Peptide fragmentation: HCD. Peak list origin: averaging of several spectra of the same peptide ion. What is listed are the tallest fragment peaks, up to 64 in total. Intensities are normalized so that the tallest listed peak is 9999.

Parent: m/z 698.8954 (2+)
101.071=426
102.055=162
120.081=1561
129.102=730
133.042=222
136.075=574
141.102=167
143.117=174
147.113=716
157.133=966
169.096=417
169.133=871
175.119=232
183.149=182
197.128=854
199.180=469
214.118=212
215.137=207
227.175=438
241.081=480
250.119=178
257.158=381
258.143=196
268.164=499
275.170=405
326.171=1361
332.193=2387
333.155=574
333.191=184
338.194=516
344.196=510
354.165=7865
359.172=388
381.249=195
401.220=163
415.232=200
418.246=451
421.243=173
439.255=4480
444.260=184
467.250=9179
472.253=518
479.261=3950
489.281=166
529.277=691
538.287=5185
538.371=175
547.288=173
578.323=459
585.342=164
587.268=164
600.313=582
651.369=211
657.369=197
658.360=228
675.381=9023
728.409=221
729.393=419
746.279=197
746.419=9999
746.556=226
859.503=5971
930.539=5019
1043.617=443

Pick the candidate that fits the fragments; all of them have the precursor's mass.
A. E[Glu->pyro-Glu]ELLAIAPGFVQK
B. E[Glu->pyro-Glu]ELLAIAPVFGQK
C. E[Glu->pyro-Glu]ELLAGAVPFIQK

Which one? B, E[Glu->pyro-Glu]ELLAIAPVFGQK. Match counts for b and y ions: 14 for A, 16 for B and 9 for C.

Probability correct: 0.99
Peak identities:
101.071,imm Q
102.055,imm E
120.081,imm F
129.102,y1-H2O+
141.102,int AP-CO
147.113,y1+
169.096,int AP
169.133,int PV-CO
197.128,int PV
199.180,int LL-CO
227.175,int LL
241.081,b2+
257.158,y2-H2O+
258.143,y2-NH3+
268.164,int APV
275.170,y2+
326.171,a3+
332.193,y3+
333.155,int FGQ
333.191,y3+ iso1
338.194,y6++
344.196,int PVF
354.165,b3+
381.249,int IAPV
401.220,int PVFG
415.232,int APVF
439.255,a4+
467.250,b4+
479.261,y4+
529.277,int PVFGQ
538.287,b5+
578.323,y5+
651.369,b6+
658.360,y6-NH3+
675.381,y6+
729.393,y7-NH3+
746.419,y7+
859.503,y8+
930.539,y9+
1043.617,y10+